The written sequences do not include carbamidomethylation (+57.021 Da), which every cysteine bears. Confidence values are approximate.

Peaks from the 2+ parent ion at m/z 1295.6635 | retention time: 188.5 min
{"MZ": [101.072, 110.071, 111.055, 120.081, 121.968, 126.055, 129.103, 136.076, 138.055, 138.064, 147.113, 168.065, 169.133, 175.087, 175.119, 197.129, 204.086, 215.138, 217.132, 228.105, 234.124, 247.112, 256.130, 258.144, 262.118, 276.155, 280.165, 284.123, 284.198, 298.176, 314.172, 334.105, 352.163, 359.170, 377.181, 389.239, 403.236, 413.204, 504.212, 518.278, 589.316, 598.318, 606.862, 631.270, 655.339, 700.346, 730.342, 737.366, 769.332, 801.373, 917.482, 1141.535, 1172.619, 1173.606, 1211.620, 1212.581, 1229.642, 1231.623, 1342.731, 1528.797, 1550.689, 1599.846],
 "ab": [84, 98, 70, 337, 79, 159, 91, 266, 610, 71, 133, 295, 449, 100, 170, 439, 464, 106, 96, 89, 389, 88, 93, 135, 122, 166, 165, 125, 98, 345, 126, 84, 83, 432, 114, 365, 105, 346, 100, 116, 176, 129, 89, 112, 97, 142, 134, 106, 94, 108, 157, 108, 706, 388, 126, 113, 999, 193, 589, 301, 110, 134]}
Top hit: NFPVTDAM(+15.99)VASVLGPGTSLQAELEK (confidence 99%)
Modified residues: oxidation on M8
Molecular formula: C113H184N28O39S
Calculated mass: 2589.2996 Da
Mass error: +5.0 ppm
Matched intensity: 62%
Cleavages seen: 13 of 24
Taxon: Homo sapiens
Observed mass: 2589.312 Da
Ions assigned: 101.072 imm Q, 120.081 imm F, 129.103 y1-H2O, 147.113 y1, 169.133 int PV-CO, 197.129 int PV, 234.124 a2, 247.112 int M(+15.99)V, 256.130 int PGT, 258.144 y2-H2O, 262.118 b2, 276.155 y2, 280.165 int PVT-H2O, 298.176 int PVT, 314.172 int AEL, 334.105 int DAM(+15.99), 359.170 b3, 389.239 y3, 413.204 int PVTD, 518.278 y4, 589.316 y5, 631.270 int PVTDAM(+15.99), 700.346 y6-NH3, 917.482 y8, 1172.619 y11, 1211.620 y12-H2O, 1229.642 y12, 1342.731 y13, 1528.797 y15, 1599.846 y16

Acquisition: In terms of species, the sample is from Homo sapiens. Deep proteomic profiling of 40 formalin-fixed paraffin-embedded breast tumours of three subtypes (oestrogen/progesterone receptor positive, Her2 positive and triple negative) to find subtype-specific protein networks and a predictive protein signature. Each tumour was spiked with a heavy-labelled super-SILAC mix of breast cell lines and fractionated into about six peptide fractions. The super-SILAC mix was also run alone. Experimental condition: material: breast tumour tissue (FFPE) spiked with super-SILAC mix. enzyme=trypsin. Which fragmentation method? HCD.